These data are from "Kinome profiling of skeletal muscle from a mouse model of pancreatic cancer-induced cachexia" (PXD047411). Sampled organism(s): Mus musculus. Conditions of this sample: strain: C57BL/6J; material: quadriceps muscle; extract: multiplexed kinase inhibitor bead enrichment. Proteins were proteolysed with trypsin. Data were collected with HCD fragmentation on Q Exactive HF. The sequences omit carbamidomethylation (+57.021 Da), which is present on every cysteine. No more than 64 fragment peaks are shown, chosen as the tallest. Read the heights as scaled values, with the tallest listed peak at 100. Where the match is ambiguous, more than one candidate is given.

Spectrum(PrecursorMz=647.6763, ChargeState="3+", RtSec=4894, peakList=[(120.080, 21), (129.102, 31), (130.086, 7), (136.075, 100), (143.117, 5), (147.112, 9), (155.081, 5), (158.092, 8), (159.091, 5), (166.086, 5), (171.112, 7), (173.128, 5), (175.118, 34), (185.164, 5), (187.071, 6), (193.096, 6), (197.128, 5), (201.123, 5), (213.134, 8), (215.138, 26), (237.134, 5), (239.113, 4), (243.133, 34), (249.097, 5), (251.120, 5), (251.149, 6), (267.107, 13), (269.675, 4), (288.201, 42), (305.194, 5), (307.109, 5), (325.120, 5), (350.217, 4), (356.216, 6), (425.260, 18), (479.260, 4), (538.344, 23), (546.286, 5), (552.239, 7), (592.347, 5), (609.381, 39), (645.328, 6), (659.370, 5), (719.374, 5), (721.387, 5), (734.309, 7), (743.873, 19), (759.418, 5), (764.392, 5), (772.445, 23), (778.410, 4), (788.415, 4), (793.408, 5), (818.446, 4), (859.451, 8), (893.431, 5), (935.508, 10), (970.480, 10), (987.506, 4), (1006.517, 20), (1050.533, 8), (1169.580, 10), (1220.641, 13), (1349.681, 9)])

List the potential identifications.
IEIVHEGLDYYALHIR - very high

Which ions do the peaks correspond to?
y(1)+ 175.118, y(2)+ 288.201, y(3)+ 425.260, y(3)++ 213.134, y(4)+ 538.344, y(4)++ 269.675, y(5)+ 609.381, y(5)++ 305.194, y(6)+ 772.445, y(7)+ 935.508, y(8)+ 1050.533, y(10)+ 1220.641, y(11)+ 1349.681, y(12)++ 743.873, y(13)++ 793.408, b(2)+ 243.133, b(3)+ 356.216, b(5)+ 592.347, b(6)+ 721.387, b(7)+ 778.410, b(9)+ 1006.517, b(10)+ 1169.580, y(1)-NH3+ 158.092, a(2)+ 215.138, int. GL-CO 143.117, int. GL 171.112, int. EG 187.071, int. VH 237.134, int. HE-CO 239.113, int. HE-H2O 249.097, int. LH 251.149, int. HE 267.107, int. IVH 350.217, int. EIVH 479.260, Y immonium 136.075

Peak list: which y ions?
y1, y2, y3, y4, y5, y6, y7, y8, y10, y11, y12 and y13.